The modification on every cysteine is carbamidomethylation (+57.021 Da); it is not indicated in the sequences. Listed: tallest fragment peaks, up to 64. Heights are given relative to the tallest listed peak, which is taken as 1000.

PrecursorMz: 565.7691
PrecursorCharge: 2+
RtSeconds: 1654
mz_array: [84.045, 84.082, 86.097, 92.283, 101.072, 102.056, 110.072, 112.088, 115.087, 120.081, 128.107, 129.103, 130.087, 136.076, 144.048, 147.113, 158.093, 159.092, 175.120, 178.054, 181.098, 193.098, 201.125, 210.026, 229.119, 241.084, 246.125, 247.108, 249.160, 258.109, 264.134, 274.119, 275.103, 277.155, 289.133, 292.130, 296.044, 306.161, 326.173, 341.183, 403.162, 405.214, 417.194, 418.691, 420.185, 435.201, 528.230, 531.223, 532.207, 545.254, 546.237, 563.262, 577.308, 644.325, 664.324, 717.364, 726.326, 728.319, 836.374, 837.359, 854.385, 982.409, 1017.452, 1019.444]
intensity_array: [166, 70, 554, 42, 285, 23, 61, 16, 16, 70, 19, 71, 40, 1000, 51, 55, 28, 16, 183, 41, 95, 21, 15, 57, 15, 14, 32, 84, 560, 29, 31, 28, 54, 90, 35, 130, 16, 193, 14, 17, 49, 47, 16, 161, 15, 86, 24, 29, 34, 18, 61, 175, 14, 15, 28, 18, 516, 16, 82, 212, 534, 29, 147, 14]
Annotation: 175.12 y1 +R | 306.16 y2 +M | 435.20 y3 +E | 563.26 y4 +Q | 726.33 y5 +Y | 854.39 y6 +Q | 1017.45 y7 +Y | 277.16 b2 +LY | 405.21 b3 +Q | 158.09 y1-NH3 | 289.13 y2-NH3 | 417.19 y3-H2O | 545.25 y4-H2O | 546.24 y4-NH3 | 836.37 y6-H2O | 837.36 y6-NH3 | 418.69 y6-H2O++ | 249.16 a2 | 258.11 int. QE | 264.13 int. YQ-CO | 292.13 int. YQ | 84.05 imm(E-H2O) | 86.10 imm(L/I) | 101.07 imm(Q) | 102.06 imm(E) | 112.09 imm(R-NH3) | 136.08 imm(Y)
First choice: LYQYQEMR (99%)
Calculated monoisotopic mass: 1129.5226 Da | Bonds covered: 7 of 7 | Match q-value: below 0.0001 | From protein: GRAM domain-containing protein (FUG_LOCUS187999, A0A2H3FR44) | Protein positions: 165-172 | Taxon: Gibberella zeae | Residues whose order the peaks leave open: none

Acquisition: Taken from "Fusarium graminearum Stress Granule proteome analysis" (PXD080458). Organism of origin: Fusarium graminearum. Conditions of this sample: extract: stress granule-enriched fraction. Digestion of the proteins employed trypsin. Note that the instrument was Q Exactive.